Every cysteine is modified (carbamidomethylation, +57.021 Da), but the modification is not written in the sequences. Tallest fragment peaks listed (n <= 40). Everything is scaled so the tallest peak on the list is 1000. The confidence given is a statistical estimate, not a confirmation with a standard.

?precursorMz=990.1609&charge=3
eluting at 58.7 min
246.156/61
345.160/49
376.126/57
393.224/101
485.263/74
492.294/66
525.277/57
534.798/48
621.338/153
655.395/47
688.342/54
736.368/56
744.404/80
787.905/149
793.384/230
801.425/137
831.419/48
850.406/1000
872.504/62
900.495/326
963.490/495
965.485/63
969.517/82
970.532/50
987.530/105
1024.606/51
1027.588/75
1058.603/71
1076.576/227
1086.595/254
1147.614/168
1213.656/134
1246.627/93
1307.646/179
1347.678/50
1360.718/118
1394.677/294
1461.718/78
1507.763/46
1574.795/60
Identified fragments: y2 +AR at 246.156, y3 +F at 393.224, y4 +V at 492.294, y5 +E at 621.338, y6 +D at 736.368, y7 +G at 793.384, y8 +G at 850.406, y9 +L at 963.490, y10 +L at 1076.576, y11 +A at 1147.614, y12 +C at 1307.646, y13 +S at 1394.677, y14 +L at 1507.763, b5 at 525.277, b6 +Y at 688.342, b7 +L at 801.425, b8 +V at 900.495, b9 +S at 987.530, b10 +V at 1086.595, b11 +C at 1246.627, b12 +T at 1347.678, b13 +N at 1461.718, b14 +L at 1574.795, b14++ at 787.905, b15++ +S at 831.419, b9-H2O at 969.517, b9-H2O++ at 485.263, b10-H2O++ at 534.798, a8 at 872.504, a10 at 1058.603, int. CAL at 345.160
Sequence: RPVGDYLVSVCTNLSCALLGGDEVFAR (0.99)
Modifications: only the fixed ones
Matched intensity: 88%
Cleavages seen: 21 of 26
From protein: NADH-quinone oxidoreductase chain E (NADH dehydrogenase I, chain E) (NDH-1, chain E) (nuoE, Q0RRW4)
Position in protein: 74-100
Measured neutral mass: 2967.461 Da
Order not shown by the fragments: R1-D5, A26-R27

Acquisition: Material from Frankia alni ACN14a was analysed. Recorded for this sample: strain: ACN14a. Proteins were cut into peptides with trypsin. Instrument of acquisition: Q Exactive.